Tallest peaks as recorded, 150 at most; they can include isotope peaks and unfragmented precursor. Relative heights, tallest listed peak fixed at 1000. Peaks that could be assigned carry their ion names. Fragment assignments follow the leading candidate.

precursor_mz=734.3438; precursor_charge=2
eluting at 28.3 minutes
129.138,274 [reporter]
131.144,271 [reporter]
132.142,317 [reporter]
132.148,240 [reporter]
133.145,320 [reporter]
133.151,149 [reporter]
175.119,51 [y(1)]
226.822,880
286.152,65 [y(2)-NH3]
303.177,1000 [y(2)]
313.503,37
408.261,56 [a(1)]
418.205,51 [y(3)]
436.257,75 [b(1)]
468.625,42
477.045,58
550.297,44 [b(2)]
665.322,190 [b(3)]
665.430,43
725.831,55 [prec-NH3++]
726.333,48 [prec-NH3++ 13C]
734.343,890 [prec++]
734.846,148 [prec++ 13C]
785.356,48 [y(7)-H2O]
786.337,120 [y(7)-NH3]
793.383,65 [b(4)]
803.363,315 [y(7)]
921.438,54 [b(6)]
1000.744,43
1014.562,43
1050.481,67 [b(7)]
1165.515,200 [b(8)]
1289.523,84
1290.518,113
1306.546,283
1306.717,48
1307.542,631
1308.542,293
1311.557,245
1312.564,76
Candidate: [TMTpro]-MNDQGAEDQR
Confidence: 0.99
PTMs: a TMTpro tag on the N-terminus | Chemical formula: C51[13C]7H95N17[15N]2O23S | Calculated mass: 1466.6744 Da | Explained intensity: 64% | Bond coverage: 8 of 9 | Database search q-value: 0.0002 | Observed mass: 1466.673 Da

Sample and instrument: The digestion used trypsin. For these measurements the instrument was Orbitrap Fusion Lumos.